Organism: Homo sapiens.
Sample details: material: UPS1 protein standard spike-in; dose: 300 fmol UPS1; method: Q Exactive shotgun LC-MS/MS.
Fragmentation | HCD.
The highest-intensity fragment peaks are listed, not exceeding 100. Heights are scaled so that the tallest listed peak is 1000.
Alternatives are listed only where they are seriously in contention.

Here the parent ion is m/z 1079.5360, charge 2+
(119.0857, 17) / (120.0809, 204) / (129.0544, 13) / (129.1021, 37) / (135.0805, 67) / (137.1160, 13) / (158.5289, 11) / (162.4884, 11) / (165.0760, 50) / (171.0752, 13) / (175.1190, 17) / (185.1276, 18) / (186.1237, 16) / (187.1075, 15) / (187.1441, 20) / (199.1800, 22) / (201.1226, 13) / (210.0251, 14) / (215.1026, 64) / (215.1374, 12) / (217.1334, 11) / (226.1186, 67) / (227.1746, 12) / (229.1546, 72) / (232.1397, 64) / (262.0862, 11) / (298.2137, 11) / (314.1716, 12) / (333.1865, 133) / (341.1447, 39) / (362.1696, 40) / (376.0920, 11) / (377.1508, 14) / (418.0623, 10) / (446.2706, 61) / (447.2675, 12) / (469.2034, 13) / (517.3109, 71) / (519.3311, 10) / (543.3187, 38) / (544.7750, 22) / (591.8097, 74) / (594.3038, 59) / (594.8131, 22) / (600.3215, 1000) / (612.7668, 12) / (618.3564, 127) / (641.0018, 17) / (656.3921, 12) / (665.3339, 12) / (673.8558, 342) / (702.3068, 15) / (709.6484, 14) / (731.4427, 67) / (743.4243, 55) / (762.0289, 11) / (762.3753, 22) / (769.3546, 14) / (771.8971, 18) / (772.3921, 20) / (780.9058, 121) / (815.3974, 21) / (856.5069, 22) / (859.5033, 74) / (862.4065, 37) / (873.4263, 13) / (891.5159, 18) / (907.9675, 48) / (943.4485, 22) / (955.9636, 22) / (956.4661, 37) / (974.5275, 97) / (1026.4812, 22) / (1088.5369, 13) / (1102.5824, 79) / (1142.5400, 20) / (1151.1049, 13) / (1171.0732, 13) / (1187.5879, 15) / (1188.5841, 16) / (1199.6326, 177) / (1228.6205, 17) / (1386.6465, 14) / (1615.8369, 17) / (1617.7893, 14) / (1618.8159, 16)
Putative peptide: [-17.0265]-QC[+57.0215]TPKVDFPQDQLTALTGR
Est. probability: 99%
Chemical formula: C93H148N26O31S | Share of listed intensity explained: 72% | Bonds covered: 13 of 18
Annotation:
immonium F: 120.0809
y1: 175.1190
internal AL: 185.1276
internal VD-28: 187.1075
internal LT-28: 187.1441
internal VD: 215.1026
internal LT: 215.1374
internal PQ: 226.1186
y2: 232.1397
internal C[+57.0215]T: 262.0862
y3: 333.1865
internal PQD: 341.1447
internal VDF: 362.1696
y4: 446.2706
internal PQDQ: 469.2034
y5: 517.3109
y11-17^2+: 591.8097
y11^2+: 600.3215
y6: 618.3564
y12-17^2+: 665.3339
y12^2+: 673.8558
y7: 731.4427
y14-18^2+: 771.8971
y14-17^2+: 772.3921
y14^2+: 780.9058
y8: 859.5033
y9: 974.5275
y10: 1102.5824
y11: 1199.6326